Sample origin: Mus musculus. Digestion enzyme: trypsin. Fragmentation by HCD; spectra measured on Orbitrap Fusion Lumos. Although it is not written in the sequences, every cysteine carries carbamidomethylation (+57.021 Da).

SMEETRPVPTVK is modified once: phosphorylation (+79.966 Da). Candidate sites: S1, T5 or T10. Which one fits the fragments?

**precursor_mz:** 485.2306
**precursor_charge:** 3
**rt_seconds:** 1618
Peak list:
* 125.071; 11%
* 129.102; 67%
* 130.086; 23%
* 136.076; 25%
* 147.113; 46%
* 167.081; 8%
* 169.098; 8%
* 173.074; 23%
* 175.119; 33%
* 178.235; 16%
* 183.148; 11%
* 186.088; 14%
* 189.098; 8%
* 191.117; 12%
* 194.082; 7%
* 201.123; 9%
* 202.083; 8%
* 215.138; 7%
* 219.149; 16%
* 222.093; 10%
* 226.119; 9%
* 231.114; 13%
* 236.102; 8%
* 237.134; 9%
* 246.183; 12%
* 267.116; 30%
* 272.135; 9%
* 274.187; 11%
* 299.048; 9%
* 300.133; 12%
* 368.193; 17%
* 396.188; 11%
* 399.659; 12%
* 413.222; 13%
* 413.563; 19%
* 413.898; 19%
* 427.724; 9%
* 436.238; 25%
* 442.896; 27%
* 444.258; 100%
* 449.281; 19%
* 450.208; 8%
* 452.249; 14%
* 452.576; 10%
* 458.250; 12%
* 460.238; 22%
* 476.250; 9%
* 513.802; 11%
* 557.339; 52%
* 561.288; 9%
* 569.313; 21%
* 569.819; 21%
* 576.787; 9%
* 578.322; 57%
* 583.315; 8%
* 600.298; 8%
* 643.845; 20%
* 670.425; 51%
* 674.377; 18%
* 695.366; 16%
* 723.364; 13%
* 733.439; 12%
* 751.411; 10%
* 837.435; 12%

Position of the modification: S1. Written out: S[Phospho]MEETRPVPTVK. With the modification on S1 there is a fit to y8++ at 449.281, y10++ at 578.322 and y11++ at 643.845; with it on T5 there is not. The observation of y8++ at 449.281, y10++ at 578.322 and y11++ at 643.845 is consistent with S1 and inconsistent with T10.

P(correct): 99%
What each peak is: [(129.102, "y1-H2O"), (578.322, "y10++"), (147.113, "y1"), (130.086, "y1-NH3"), (569.819, "y10-NH3++"), (569.313, "y10-H2O++"), (643.845, "y11++"), (449.281, "y8++"), (246.183, "y2"), (513.802, "y9++"), (452.576, "p-H3PO4+++"), (299.048, "b2")]
Probable co-eluting peptide: GGGQIIPTAR (2+), giving y1 175.119, b4 300.133, y4 444.258, y5 557.339, y6 670.425